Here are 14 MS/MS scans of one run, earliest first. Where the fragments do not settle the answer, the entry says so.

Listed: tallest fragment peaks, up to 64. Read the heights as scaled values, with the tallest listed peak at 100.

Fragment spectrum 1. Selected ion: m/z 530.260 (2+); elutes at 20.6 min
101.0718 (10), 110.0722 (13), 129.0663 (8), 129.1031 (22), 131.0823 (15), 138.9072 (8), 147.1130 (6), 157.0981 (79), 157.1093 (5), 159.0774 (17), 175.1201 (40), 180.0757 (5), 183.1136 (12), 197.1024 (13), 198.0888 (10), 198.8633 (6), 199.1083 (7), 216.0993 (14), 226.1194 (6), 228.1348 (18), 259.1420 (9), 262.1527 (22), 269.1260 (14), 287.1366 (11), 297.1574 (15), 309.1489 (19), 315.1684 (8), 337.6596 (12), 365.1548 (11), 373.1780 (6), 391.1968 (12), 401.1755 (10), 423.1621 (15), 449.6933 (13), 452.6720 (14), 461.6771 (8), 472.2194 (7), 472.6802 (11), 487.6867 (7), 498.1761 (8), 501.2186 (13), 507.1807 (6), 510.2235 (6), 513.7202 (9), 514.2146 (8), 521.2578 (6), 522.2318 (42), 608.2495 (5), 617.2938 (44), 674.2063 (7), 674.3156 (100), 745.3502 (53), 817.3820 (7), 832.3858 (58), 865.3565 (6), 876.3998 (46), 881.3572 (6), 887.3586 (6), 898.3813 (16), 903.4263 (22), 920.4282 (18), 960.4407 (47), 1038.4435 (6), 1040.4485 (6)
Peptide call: VGASAGPEESR, almost certain, 99%
PTMs: none; Protein's organism: Candida albicans; Termini: one end was not made by the enzyme
Annotation: 674.3156 y6 | 157.0981 b2 | 832.3858 y8 | 745.3502 y7 | 960.4407 y10 | 617.2938 y5 | 175.1201 y1 | 262.1527 y2 | 903.4263 y9 | 129.1031 a2 | 309.1489 y5++ | 228.1348 b3 | 159.0774 int AS | 297.1574 b4-H2O | 131.0823 int AS-CO | 216.0993 int GAS | 391.1968 y3 | 337.6596 y6++ | 287.1366 int GASA | 198.0888 int GAS-H2O | 101.0718 int GA-CO | 129.0663 int GA | 315.1684 b4 | 373.1780 y7++ | 521.2578 prec-H2O++ | 226.1194 int AGP | 157.1093 y1-H2O

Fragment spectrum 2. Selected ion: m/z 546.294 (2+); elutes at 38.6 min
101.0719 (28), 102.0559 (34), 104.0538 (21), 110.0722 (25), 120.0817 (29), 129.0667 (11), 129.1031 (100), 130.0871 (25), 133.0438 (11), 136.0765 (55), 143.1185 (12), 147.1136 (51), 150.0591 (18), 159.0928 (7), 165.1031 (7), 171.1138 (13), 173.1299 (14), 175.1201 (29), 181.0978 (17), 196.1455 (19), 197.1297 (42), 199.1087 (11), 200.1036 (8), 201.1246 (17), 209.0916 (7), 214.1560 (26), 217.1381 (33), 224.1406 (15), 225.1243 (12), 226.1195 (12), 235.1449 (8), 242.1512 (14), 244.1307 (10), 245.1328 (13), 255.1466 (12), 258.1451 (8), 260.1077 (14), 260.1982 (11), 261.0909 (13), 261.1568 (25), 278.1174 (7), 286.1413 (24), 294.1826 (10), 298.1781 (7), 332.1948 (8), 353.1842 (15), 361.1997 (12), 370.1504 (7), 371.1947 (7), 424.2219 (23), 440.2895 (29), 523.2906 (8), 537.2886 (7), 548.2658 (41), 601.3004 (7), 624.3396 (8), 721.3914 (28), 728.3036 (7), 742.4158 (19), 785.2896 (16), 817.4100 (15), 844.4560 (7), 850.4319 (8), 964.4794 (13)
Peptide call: QLEPTVYNK, almost certain, 99%
PTMs: none; Protein's organism: Candida albicans; Termini: one end was not made by the enzyme
Annotation: 129.1031 y1-H2O | 136.0765 immonium Y | 147.1136 y1 | 102.0559 immonium E | 101.0719 a1 | 721.3914 y6 | 214.1560 a2 | 261.1568 y2 | 130.0871 y1-NH3 | 424.2219 y3 | 224.1406 b2-H2O | 353.1842 b3-H2O | 242.1512 b2 | 361.1997 y6++ | 225.1243 b2-NH3 | 244.1307 y2-NH3 | 624.3396 y5 | 523.2906 y4 | 850.4319 y7 | 298.1781 int PTV | 537.2886 prec-H2O++ | 371.1947 b3

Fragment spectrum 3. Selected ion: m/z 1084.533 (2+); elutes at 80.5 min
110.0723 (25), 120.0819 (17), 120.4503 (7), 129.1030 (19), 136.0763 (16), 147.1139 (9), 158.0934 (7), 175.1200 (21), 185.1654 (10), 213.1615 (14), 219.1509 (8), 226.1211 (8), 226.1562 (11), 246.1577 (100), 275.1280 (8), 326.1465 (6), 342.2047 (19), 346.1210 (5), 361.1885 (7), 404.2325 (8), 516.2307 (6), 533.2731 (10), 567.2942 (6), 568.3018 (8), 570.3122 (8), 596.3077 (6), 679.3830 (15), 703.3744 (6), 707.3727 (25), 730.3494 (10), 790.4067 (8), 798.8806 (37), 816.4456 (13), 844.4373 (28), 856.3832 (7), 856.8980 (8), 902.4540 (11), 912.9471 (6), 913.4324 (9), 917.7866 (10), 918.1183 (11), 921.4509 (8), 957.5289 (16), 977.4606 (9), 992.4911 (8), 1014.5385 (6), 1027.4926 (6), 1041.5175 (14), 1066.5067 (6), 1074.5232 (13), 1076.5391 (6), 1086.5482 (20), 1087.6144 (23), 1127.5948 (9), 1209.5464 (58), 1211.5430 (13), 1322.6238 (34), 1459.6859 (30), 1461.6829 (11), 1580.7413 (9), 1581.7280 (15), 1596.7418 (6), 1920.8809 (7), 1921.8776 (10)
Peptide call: IVEIDHHIGC[+57.0215]AMSGLTADAR isolated at M+2, almost certain, 99%
PTMs: carbamidomethylation on C10; Protein's organism: Candida albicans
Annotation: 246.1577 y2 | 1209.5464 y12 | 798.8806 y15++ | 1322.6238 y13 | 1459.6859 y14 | 844.4373 b7 | 707.3727 b6 | 110.0723 immonium H | 175.1200 y1 | 342.2047 b3 | 957.5289 b8 | 679.3830 a6 | 213.1615 b2 | 816.4456 a7 | 1074.5232 prec-H2O++ | 730.3494 y14++ | 1921.8776 b18 isotope | 185.1654 a2 | 533.2731 y5 | 977.4606 y18++ | 790.4067 y8 | 275.1280 int HH | 921.4509 y9 | 570.3122 b5 | 992.4911 y10 | 1920.8809 b18 | 361.1885 y3 | 158.0934 y1-NH3 | 856.3832 y16++ | 703.3744 y7 | 1014.5385 b9 | 912.9471 y17++ | 1596.7418 y15

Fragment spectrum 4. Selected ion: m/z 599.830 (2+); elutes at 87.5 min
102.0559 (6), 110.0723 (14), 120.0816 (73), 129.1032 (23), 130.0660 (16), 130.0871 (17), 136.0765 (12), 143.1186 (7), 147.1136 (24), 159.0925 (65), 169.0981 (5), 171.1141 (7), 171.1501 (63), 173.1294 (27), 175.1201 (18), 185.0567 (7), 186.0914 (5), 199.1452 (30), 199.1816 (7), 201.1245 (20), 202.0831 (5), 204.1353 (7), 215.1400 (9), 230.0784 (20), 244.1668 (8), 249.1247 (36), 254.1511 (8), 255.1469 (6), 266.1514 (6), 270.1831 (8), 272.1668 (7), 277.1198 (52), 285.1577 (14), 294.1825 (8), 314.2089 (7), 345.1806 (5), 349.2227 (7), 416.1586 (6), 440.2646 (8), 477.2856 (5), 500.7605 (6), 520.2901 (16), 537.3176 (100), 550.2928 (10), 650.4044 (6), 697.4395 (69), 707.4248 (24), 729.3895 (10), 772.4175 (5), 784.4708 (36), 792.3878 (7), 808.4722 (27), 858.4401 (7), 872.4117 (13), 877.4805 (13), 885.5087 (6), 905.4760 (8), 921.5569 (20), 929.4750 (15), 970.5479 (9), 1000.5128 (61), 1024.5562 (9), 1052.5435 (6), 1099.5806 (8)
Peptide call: VVAAEGVGSLFK + a sodium ion in place of a proton (+21.982 Da) (site open), highly likely, 90%
Protein's organism: Candida albicans
Annotation: 120.0816 immonium F | 171.1501 a2 | 1000.5128 y10 | 199.1452 b2 | 147.1136 y1 | 129.1032 y1-H2O | 130.0871 y1-NH3 | 929.4750 y9 | 877.4805 a10 | 550.2928 y11++ | 1024.5562 a11 | 294.1825 y2 | 905.4760 b10 | 270.1831 b3 | 1099.5806 y11 | 792.3878 b9 | 858.4401 y8 | 1052.5435 b11 | 500.7605 y10++

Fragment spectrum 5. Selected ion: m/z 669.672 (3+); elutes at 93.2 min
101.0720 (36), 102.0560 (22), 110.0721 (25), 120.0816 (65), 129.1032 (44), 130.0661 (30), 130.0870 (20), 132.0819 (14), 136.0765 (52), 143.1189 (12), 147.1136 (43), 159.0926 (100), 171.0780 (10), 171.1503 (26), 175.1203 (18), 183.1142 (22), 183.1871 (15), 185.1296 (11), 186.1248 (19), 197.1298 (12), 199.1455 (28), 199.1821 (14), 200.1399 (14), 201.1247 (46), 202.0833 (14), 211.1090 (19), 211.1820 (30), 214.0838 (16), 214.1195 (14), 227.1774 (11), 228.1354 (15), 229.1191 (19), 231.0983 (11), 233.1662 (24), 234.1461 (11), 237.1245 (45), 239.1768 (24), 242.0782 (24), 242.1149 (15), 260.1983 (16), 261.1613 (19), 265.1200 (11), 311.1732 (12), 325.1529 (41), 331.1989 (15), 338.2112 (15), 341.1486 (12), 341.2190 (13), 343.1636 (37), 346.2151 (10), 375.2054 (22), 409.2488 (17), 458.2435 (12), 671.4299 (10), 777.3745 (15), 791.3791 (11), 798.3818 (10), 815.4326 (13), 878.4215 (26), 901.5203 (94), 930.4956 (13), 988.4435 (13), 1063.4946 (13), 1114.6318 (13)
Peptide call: TSAVAALTEVNSADEAELSK isolated at M+1, about even, 60%; else other, about even, 40%
Annotation: 129.1032 y1-H2O | 147.1136 y1 | 102.0560 immonium E | 130.0870 y1-NH3 | 242.1149 b3-H2O | 1063.4946 y10 | 791.3791 y7 | 234.1461 y2 | 171.0780 b2-H2O

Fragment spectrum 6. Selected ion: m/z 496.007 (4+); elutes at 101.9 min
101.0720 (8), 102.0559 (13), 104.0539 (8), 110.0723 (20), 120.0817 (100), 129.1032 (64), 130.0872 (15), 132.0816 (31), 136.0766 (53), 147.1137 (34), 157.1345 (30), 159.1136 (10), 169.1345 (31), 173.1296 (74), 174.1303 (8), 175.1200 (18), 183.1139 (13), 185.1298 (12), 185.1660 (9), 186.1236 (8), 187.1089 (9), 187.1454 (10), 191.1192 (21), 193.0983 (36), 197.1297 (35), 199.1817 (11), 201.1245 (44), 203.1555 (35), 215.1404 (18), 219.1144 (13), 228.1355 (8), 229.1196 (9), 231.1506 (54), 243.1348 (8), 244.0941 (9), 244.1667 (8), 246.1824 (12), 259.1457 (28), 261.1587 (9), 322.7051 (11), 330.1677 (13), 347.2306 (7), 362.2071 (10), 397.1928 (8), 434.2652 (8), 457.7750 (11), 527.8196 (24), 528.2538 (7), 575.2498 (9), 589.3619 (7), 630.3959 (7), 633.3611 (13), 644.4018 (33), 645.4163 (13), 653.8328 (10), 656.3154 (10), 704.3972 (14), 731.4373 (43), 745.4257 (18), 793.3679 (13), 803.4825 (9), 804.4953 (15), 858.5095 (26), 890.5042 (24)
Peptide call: AFLNEVATDIIHQHSER isolated at M+1, highly likely, 90%
PTMs: none; Protein's organism: Candida albicans
Annotation: 120.0817 immonium F | 191.1192 a2 | 110.0723 immonium H | 175.1200 y1 | 793.3679 y6 | 102.0559 immonium E | 219.1144 b2 | 653.8328 y11++ | 656.3154 y5 | 397.1928 y6++ | 101.0720 immonium Q | 528.2538 y4

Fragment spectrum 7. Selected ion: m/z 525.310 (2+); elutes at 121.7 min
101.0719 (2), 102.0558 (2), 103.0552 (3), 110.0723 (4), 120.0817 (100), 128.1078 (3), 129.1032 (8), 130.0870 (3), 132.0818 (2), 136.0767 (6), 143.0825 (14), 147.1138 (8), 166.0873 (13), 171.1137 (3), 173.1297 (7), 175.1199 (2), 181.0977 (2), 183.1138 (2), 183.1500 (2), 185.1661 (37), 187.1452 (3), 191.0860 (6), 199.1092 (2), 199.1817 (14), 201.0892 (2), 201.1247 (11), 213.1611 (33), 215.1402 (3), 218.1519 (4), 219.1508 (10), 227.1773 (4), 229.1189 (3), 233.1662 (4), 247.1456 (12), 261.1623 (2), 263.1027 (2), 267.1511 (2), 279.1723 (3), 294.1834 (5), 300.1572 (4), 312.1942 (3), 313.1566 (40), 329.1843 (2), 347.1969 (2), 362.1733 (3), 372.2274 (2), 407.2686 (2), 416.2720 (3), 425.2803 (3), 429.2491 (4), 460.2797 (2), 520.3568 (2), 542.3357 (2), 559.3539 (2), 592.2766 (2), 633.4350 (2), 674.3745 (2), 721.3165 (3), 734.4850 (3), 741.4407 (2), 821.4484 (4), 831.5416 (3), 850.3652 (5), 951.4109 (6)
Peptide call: SMPTLILFK, highly likely, 95%
PTMs: none; Protein's organism: Candida albicans; Termini: one end was not made by the enzyme
Annotation: 120.0817 immonium F | 129.1032 y1-H2O | 147.1138 y1 | 191.0860 a2 | 294.1834 y2 | 312.1942 int PTL | 831.5416 y7 | 130.0870 y1-NH3 | 734.4850 y6 | 416.2720 y7++ | 425.2803 int PTLI | 407.2686 y3 | 633.4350 y5 | 520.3568 y4

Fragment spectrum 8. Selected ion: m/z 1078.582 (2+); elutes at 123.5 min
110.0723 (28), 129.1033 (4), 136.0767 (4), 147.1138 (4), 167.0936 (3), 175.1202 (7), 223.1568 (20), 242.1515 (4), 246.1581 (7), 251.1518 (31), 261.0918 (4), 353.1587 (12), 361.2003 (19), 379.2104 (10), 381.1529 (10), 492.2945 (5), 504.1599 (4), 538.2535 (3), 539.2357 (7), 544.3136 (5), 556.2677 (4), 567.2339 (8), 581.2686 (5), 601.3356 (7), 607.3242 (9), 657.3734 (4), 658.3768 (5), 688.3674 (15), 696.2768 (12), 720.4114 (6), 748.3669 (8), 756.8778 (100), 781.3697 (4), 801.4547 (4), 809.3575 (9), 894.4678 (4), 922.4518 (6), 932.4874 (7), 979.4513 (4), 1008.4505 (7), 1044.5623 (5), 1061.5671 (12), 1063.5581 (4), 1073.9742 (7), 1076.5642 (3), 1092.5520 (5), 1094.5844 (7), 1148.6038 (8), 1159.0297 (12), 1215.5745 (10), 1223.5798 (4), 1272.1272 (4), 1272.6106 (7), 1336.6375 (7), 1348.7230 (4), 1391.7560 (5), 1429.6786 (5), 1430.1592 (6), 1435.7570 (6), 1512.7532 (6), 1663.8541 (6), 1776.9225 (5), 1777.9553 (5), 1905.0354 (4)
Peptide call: HLQIDLSSLSPYISGPNSVK isolated at M+1, almost certain, 99%
PTMs: none; Protein's organism: Candida albicans
Annotation: 251.1518 b2 | 110.0723 immonium H | 223.1568 a2 | 361.2003 b3-H2O | 688.3674 y7 | 1061.5671 y10 | 379.2104 b3 | 607.3242 b5 | 1148.6038 y11 | 601.3356 y6 | 1094.5844 b10 | 1435.7570 y14 | 1663.8541 y16 | 720.4114 b6 | 544.3136 y5 | 1776.9225 y17 | 492.2945 b4 | 1348.7230 y13 | 129.1033 y1-H2O | 147.1138 y1 | 801.4547 y8 | 894.4678 b8 | 1905.0354 y18 | 136.0767 immonium Y | 1076.5642 b10-H2O

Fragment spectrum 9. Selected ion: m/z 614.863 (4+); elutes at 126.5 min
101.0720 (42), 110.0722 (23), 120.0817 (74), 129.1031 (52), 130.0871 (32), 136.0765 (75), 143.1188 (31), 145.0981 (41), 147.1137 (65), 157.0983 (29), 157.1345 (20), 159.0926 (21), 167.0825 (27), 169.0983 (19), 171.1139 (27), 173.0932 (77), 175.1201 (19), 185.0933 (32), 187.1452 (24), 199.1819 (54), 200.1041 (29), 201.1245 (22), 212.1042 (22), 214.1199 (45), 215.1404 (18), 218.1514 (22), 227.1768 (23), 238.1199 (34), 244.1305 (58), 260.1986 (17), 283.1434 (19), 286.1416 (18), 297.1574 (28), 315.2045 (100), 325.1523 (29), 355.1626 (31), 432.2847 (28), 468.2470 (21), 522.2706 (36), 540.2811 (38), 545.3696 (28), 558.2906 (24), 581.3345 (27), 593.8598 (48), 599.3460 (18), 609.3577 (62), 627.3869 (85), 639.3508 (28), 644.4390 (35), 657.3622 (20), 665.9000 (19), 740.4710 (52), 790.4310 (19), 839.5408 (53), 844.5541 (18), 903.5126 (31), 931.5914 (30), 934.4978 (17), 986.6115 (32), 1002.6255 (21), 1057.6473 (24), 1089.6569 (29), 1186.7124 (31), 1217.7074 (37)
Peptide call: LLGDVTIAQGGVLPNIHQSLLPAK isolated at M+2, highly likely, 90%
PTMs: none; Protein's organism: Candida albicans
Annotation: 315.2045 y3 | 147.1137 y1 | 609.3577 y11++ | 199.1819 a2 | 129.1031 y1-H2O | 214.1199 int GGV | 101.0720 immonium Q | 1217.7074 y11 | 130.0871 y1-NH3 | 581.3345 b6-H2O | 110.0722 immonium H | 227.1768 b2 | 201.1245 y2-NH3 | 218.1514 y2 | 665.9000 y12++ | 599.3460 b6 | 286.1416 int LGD

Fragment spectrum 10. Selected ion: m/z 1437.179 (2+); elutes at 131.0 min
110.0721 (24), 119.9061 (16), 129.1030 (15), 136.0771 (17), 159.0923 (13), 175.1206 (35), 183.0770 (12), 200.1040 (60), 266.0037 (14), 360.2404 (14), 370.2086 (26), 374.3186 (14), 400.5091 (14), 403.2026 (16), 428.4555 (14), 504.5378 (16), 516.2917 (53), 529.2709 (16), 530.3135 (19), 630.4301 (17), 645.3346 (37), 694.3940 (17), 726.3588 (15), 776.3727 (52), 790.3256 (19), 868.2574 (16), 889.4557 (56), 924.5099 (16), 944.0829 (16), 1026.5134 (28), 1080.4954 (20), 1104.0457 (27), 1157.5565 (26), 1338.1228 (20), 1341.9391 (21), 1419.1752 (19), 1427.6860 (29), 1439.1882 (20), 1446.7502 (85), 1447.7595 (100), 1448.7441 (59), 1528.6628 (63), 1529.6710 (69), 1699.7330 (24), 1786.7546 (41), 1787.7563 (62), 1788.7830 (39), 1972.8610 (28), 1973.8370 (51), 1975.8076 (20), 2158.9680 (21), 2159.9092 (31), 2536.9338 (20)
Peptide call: AQIGVGSVWWSGNPC[+57.0215]NMHLMELNNR isolated at M+3, more likely than not, 75%; else AQIGVGSVWWSGNPC[+57.0215]N[+0.9840]MHLMELNNR isolated at M+2, less likely, 20%
Protein's organism: Candida albicans
Annotation for the first candidate: 1529.6710 y12 isotope | 1528.6628 y12 | 1787.7563 y15 isotope | 200.1040 b2 | 889.4557 y7 | 516.2917 y4 | 776.3727 y6 | 1786.7546 y15 | 645.3346 y5 | 175.1206 y1 | 1972.8610 y16 | 1026.5134 y8 | 370.2086 b4 | 1157.5565 y9 | 1699.7330 y14 | 110.0721 immonium H | 2158.9680 y17 | 694.3940 b8-H2O | 403.2026 y3 | 159.0923 immonium W | 183.0770 b2-NH3

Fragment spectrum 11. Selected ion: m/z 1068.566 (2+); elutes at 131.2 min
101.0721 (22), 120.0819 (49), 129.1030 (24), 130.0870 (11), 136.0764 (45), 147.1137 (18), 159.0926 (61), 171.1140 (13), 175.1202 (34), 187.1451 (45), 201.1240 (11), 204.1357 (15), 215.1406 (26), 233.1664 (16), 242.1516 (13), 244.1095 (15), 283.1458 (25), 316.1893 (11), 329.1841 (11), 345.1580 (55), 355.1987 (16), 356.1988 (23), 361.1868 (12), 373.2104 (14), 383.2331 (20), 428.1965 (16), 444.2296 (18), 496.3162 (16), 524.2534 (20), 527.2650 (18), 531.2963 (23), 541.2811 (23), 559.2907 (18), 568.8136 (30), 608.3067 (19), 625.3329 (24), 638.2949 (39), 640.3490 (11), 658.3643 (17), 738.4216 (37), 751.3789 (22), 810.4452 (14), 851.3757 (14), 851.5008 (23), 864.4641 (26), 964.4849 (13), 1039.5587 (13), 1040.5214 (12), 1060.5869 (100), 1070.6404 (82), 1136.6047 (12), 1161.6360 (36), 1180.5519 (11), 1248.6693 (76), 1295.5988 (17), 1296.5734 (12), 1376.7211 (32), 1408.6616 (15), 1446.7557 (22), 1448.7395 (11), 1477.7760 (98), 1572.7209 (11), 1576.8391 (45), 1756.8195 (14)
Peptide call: TITGWVTQSTPVLLNYGER isolated at M+1, almost certain, 99%
PTMs: none; Protein's organism: Candida albicans
Annotation: 1060.5869 y9 | 1477.7760 y13 | 1248.6693 y11 | 159.0926 immonium W | 345.1580 int TGW | 187.1451 a2 | 136.0764 immonium Y | 1576.8391 y14 | 638.2949 y5 | 1161.6360 y10 | 175.1202 y1 | 1376.7211 y12 | 215.1406 b2 | 864.4641 y7 | 541.2811 b5-H2O | 531.2963 a5 | 751.3789 y6 | 101.0721 immonium Q | 524.2534 y4 | 444.2296 int TGWV | 559.2907 b5 | 658.3643 b6 | 355.1987 b4-H2O | 244.1095 int GW | 373.2104 b4 | 361.1868 y3 | 640.3490 b6-H2O | 329.1841 int VTQ | 201.1240 int VT | 316.1893 b3

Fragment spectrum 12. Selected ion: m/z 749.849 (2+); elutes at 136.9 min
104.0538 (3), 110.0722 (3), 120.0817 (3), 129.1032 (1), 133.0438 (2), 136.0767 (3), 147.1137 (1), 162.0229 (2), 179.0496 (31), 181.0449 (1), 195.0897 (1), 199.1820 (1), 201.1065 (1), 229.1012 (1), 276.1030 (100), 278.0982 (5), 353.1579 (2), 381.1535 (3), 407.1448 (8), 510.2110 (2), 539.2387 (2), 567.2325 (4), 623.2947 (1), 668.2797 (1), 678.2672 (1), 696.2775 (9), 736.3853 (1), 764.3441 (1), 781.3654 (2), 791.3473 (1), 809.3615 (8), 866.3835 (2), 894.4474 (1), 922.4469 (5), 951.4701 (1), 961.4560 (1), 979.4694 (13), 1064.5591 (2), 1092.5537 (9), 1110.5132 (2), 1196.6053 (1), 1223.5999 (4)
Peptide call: GEGHWEILGIMPC[+57.0215], almost certain, 99%
PTMs: carbamidomethylation on C13; Protein's organism: Candida albicans; Termini: one end was not made by the enzyme
Annotation: 276.1030 y2 | 179.0496 y1 | 979.4694 b9 | 1092.5537 b10 | 696.2775 b6 | 809.3615 b7 | 407.1448 y3 | 922.4469 b8 | 567.2325 b5 | 1223.5999 b11 | 104.0538 immonium M | 110.0722 immonium H | 381.1535 b4 | 1064.5591 a10 | 539.2387 a5 | 133.0438 immonium C(cam) | 353.1579 a4 | 781.3654 a7 | 510.2110 int EGHW | 678.2672 b6-H2O | 791.3473 b7-H2O | 961.4560 b9-H2O | 894.4474 a8 | 951.4701 a9 | 195.0897 int GH | 201.1065 int MP-CO | 668.2797 a6 | 229.1012 int MP

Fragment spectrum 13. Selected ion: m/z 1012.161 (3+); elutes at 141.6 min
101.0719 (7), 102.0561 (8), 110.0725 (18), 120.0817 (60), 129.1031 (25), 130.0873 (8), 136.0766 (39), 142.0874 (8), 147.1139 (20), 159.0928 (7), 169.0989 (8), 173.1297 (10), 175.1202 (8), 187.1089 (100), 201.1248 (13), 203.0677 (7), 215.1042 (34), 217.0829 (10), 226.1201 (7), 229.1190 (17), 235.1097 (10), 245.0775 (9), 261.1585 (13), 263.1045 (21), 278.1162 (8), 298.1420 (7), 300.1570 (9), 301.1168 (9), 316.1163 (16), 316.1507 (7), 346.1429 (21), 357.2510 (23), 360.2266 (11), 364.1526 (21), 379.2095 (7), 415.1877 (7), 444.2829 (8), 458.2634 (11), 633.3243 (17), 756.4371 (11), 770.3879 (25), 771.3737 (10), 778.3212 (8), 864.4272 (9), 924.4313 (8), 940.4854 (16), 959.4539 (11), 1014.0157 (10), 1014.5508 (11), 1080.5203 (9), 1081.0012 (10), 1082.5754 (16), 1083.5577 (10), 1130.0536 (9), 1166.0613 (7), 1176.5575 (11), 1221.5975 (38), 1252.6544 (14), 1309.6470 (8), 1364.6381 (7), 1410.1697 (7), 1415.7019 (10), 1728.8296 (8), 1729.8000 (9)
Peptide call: DVSDGENYTVLLHQLQPEYC[+57.0215]DLSPLK isolated at M+1, about even, 50%; else DVSDGEN[+0.9840]YTVLLHQLQPEYC[+57.0215]DLSPLK, less likely, 5%; else other, about even, 45%
Annotation for the first candidate: 187.1089 a2 | 136.0766 immonium Y | 1221.5975 y10 | 215.1042 b2 | 129.1031 y1-H2O | 357.2510 y3 | 147.1139 y1 | 110.0725 immonium H | 301.1168 int GEN | 864.4272 y14++ | 102.0561 immonium E | 444.2829 y4 | 130.0873 y1-NH3 | 379.2095 int LHQ | 298.1420 int DLS-H2O | 101.0719 immonium Q | 1410.1697 y24++ | 316.1507 int DLS

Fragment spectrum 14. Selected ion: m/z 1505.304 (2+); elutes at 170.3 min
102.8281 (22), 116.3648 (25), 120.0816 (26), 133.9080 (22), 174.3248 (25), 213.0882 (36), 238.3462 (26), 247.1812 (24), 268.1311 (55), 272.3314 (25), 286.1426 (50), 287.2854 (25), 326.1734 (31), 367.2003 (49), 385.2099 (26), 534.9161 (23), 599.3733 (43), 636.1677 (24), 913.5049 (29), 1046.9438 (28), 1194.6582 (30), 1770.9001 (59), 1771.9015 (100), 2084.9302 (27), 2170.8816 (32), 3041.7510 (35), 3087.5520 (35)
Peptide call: SPTVPDLSLVDLPGYIQ[+0.9840]VEAADQPIELK isolated at M+1, about even, 50%; else SPTVPDLSLVDLPGYIQVEAADQPIELK isolated at M+2, less likely, 5%; else other, about even, 45%
Annotation for the first candidate: 1771.9015 y16 | 268.1311 b3-H2O | 286.1426 b3 | 367.2003 b4-H2O | 599.3733 y5 | 213.0882 int PD | 326.1734 int PDL | 1194.6582 y11-H2O | 913.5049 y8 | 385.2099 b4

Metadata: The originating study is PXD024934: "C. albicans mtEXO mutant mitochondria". The sample was taken from Candida albicans. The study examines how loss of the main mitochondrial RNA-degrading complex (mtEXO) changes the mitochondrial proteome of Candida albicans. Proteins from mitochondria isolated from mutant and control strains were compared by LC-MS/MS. The digesting enzyme was trypsin. Setup: LTQ Orbitrap Elite, HCD.